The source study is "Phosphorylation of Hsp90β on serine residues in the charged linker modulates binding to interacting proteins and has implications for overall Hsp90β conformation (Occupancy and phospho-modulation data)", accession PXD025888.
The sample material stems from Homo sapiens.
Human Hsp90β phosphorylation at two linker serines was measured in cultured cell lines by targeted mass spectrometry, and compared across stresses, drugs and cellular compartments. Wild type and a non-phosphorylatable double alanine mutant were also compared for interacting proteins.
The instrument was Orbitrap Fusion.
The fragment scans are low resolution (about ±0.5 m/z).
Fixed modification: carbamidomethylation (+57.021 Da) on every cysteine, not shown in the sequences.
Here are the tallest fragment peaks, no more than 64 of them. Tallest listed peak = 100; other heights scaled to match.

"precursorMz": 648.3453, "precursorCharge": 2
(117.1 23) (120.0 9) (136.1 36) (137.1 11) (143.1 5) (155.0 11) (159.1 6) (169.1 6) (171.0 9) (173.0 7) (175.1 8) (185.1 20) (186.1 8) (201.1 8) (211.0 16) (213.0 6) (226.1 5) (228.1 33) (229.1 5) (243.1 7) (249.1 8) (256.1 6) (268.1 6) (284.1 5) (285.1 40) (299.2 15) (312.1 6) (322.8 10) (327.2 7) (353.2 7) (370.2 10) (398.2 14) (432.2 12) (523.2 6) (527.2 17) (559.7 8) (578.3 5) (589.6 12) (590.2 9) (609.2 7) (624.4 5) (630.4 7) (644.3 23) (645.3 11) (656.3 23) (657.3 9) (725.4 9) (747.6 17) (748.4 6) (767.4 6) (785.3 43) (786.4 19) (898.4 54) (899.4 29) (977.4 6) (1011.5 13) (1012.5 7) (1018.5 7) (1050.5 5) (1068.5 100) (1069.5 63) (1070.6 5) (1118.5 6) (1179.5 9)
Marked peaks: 185.1 [y1 +R(+10.01)]; 256.1 [y2 +A]; 327.2 [y3 +A]; 527.2 [y5 +EA]; 656.3 [y6 +E]; 785.3 [y7 +E]; 898.4 [y8 +L]; 1011.5 [y9 +L]; 1068.5 [y10 +G]; 228.1 [b2 +VQ]; 285.1 [b3 +G]; 767.4 [y7-H2O]; 1050.5 [y10-H2O]; 1179.5 [y11-NH3]; 211.0 [b2-NH3]; 268.1 [b3-NH3]; 370.2 [a4]; 398.2 [y4 or b4]; 657.3 [y6 isotope]; 786.4 [y7 isotope]; 899.4 [y8 isotope]; 1069.5 [y10 isotope]
Proposed peptides:
1) VQGLLEEEAAAR(+10.01), firm, 99%
Modified residues: a heavy SILAC label on R12
Calculated monoisotopic mass: 1294.6756 Da
Mass error: +0.3 ppm
Intensity explained: 58%
Source protein: Sterile alpha motif domain-containing protein 1 (SAMD1, Q6SPF0)
Residues: 273-284
Taxon: Homo sapiens
Neutral mass: 1294.676 Da
Order taken from the database: V1-Q2, E8-A9